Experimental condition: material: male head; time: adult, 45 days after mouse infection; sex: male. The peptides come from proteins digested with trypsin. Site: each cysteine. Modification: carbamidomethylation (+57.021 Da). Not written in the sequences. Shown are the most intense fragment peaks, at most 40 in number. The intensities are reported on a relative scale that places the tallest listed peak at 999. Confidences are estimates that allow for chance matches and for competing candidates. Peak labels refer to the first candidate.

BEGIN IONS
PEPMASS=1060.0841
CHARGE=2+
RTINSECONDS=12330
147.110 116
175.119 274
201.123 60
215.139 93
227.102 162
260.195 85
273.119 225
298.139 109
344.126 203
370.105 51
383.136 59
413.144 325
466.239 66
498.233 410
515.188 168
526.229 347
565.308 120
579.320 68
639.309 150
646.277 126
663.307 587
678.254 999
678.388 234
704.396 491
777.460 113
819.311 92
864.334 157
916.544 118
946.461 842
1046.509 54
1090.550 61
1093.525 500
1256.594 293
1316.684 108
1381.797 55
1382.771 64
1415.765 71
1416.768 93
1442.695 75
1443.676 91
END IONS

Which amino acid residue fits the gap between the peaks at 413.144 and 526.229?
For a gap of 113.085, the match is leucine or isoleucine (L/I), with residue mass 113.084.

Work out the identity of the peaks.
m/z 147.110: y1
m/z 260.195: y2
m/z 298.139: internal PEA
m/z 413.144: b3
m/z 498.233: a4
m/z 526.229: b4
m/z 639.309: b5
m/z 704.396: y6
m/z 916.544: y8
m/z 1316.684: b12
m/z 1381.797: y13
m/z 1415.765: b13
m/z 1416.768: b13 13C

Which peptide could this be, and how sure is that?
#1 [Gln->pyro-Glu]-QWDIIVGGTHILVPEAFLK: 99%

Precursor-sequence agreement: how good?
The error is +1.1 ppm relative to the theoretical m/z of 1060.0830.

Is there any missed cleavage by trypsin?
Zero.

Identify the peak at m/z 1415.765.
m/z 1415.765, ion b13, the first 13 residues (QWDIIVGGTHILV), charge 1+.

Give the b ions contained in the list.
b3, b4, b5, b12 and b13.